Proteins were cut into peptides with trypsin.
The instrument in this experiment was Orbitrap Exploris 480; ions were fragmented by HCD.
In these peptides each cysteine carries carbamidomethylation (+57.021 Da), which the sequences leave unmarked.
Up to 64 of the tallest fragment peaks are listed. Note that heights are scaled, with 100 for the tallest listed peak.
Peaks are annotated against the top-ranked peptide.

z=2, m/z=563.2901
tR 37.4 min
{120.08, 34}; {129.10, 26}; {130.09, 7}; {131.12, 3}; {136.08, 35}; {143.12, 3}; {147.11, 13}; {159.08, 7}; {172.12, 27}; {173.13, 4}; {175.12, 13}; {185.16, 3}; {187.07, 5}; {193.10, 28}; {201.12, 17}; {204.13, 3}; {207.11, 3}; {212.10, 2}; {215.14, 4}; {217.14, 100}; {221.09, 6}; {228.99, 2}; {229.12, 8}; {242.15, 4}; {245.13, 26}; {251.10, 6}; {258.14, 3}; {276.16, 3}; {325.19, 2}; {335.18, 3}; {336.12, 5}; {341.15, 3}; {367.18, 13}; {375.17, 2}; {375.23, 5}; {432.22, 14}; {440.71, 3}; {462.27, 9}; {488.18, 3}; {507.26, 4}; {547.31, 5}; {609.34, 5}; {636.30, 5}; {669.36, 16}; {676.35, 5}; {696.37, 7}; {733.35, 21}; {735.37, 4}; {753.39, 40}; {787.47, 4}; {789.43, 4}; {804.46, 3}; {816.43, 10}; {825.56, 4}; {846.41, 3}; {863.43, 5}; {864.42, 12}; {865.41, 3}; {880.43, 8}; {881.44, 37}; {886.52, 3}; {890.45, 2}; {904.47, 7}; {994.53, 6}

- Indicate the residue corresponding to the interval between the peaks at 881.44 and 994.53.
  With a residue mass of 113.08, leucine or isoleucine (L/I) matches the gap of 113.09.

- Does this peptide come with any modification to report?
  None to report.

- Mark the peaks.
  175.12: y1+ | 375.23: y3+ | 462.27: y4+ | 609.34: y5+ | 696.37: y6+ | 753.39: y7+ | 881.44: y8+ | 994.53: y9+ | 245.13: b2+ | 864.42: y8-NH3+ | 432.22: y8-H2O++ | 217.14: a2+ | 201.12: SI internal | 242.15: LQ internal | 120.08: immonium F

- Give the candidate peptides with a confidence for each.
  MLQGSFSSIR (0.99)

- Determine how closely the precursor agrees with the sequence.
  The error is +0.7 ppm relative to the theoretical m/z of 563.2897.

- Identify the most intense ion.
  The ion a2+ gives the peak at m/z 217.14; it corresponds to the first 2 residues (ML), charge 1+, minus CO.

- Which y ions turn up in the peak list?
  y1, y3, y4, y5, y6, y7, y8 and y9.

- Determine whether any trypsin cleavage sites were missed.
  It has none.